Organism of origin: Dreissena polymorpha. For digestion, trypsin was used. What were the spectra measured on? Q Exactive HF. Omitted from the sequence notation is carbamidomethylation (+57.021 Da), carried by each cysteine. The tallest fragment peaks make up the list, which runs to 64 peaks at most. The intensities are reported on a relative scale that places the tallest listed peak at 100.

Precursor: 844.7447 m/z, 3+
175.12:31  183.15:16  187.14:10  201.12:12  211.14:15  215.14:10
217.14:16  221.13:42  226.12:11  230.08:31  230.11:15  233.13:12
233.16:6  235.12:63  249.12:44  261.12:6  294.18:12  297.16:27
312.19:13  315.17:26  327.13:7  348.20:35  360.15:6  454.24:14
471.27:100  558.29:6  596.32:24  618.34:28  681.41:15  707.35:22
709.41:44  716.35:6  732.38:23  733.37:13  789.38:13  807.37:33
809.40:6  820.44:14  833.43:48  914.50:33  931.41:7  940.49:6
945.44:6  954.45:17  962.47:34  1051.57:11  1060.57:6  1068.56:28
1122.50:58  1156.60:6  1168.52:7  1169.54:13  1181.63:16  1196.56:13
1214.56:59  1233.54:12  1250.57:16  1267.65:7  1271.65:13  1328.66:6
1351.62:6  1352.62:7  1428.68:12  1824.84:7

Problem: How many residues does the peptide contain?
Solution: The peptide is 21 residues long.

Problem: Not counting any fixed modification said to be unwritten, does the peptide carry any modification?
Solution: Nope.

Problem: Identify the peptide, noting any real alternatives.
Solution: TFIPHIPFDITQCETNFPQAR [highly likely]

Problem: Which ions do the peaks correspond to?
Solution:
471.27,y4
235.12,PH internal
1122.50,y9
833.43,y7
709.41,b6
249.12,b2
221.13,a2
348.20,IPH internal
962.47,y8
175.12,y1
1068.56,b9
618.34,y5
297.16,PQA internal
596.32,b5
732.38,y6
707.35,PHIPFD internal
1250.57,y10
1181.63,b10
183.15,IP-CO internal
681.41,a6
230.11,TQ internal
211.14,IP internal
454.24,y4-NH3
1233.54,y10-NH3
226.12,PQ internal
215.14,IT internal
187.14,IT-CO internal
1352.62,y11 M+1
945.44,y8-NH3
1351.62,y11

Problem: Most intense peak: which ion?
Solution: The peak at m/z 471.27 is the ion y4, which here means the last 4 residues (PQAR), charge 1+.

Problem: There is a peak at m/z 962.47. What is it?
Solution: The ion at m/z 962.47 is y8, corresponding to the last 8 residues (ETNFPQAR), charge 1+.

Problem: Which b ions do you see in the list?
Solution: b2, b5, b6, b9 and b10.